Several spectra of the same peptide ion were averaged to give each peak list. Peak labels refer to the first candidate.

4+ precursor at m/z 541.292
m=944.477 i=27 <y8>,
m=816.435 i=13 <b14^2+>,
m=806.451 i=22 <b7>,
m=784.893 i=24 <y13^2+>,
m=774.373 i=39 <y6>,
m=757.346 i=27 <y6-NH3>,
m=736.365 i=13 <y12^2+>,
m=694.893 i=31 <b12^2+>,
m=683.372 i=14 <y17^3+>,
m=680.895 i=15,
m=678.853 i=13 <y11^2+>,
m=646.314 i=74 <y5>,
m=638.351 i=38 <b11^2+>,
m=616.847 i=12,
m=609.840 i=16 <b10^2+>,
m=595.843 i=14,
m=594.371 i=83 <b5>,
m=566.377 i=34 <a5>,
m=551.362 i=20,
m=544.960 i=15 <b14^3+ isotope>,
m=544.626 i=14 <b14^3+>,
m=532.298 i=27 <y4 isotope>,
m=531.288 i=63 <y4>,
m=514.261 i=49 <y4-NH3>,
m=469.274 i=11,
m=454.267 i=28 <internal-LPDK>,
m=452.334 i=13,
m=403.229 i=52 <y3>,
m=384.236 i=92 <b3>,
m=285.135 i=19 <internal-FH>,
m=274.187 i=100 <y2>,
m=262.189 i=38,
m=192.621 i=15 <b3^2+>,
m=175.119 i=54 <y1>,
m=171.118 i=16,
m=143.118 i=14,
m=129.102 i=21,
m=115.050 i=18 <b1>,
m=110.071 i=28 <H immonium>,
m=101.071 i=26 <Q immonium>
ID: [+43.0058]-ALRPLPDKFHGLQDQEVR (high)
Modified residues: carbamylation on the N-terminus | Monoisotopic mass: 2161.1392 Da | Share of listed intensity explained: 86% | Source protein: Lysine--tRNA ligase, heat inducible (lysU, P0A8N5) | Protein positions: 149-166 | Protein's organism: Escherichia coli | Order not fixed by the main ion series: L2-R3, P4-L5, K8-H10

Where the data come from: Sampled organism(s): Escherichia coli. Fragmented using HCD.